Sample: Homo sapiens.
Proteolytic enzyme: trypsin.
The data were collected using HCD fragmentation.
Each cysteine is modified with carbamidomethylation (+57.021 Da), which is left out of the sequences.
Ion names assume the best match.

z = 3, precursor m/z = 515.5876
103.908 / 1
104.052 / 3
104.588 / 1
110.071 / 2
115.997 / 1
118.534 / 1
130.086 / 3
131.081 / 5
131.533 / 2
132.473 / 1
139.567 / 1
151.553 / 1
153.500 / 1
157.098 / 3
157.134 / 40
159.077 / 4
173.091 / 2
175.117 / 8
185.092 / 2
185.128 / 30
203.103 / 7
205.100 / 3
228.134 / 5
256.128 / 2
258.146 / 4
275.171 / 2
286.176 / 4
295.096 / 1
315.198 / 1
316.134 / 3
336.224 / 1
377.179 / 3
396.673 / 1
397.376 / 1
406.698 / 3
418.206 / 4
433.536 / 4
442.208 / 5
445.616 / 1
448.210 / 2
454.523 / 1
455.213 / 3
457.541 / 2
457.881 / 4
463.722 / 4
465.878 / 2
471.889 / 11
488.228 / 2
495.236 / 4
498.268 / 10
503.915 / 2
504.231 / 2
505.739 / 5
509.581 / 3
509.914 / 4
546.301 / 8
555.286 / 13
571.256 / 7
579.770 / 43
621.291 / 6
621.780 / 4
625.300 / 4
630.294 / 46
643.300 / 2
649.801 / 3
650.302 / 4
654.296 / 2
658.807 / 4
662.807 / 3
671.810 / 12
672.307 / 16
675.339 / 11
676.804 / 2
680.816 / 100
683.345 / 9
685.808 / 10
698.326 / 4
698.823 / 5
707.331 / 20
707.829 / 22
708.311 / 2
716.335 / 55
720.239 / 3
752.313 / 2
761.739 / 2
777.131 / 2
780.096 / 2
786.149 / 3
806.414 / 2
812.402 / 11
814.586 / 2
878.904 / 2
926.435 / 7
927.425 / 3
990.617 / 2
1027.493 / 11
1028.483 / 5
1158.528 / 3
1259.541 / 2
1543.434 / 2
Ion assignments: 104.052 -> M immonium; 110.071 -> H immonium; 157.134 -> a2; 173.091 -> internal AT; 175.117 -> y1; 185.092 -> internal TT-H2O; 185.128 -> b2; 203.103 -> internal TT; 258.146 -> internal EK; 286.176 -> b3; 406.698 -> y6^2; 418.206 -> y3; 455.213 -> y7-NH3^2; 463.722 -> y7^2; 505.739 -> y8-NH3^2; 509.581 -> parent-H2O^3; 509.914 -> parent-NH3^3; 546.301 -> y4; 571.256 -> y9-NH3^2; 579.770 -> y9^2; 621.291 -> b11^2; 621.780 -> y10-NH3^2; 630.294 -> y10^2; 671.810 -> y11-H2O^2; 672.307 -> y11-NH3^2; 675.339 -> y5; 676.804 -> b12-H2O^2; 680.816 -> y11^2; 707.331 -> y12-H2O^2; 707.829 -> y12-NH3^2; 716.335 -> y12^2; 812.402 -> y6; 926.435 -> y7; 1027.493 -> y8; 1158.528 -> y9
Proposed sequence: LATTMTNHEKNER [confident]
PTMs: none
Explained intensity: 71%
Bonds covered: 12 of 12
From protein: Broad substrate specificity ATP-binding cassette transporter ABCG2 (ABCG2, Q9UNQ0)
Location: 148-160
Measured neutral mass: 1543.741 Da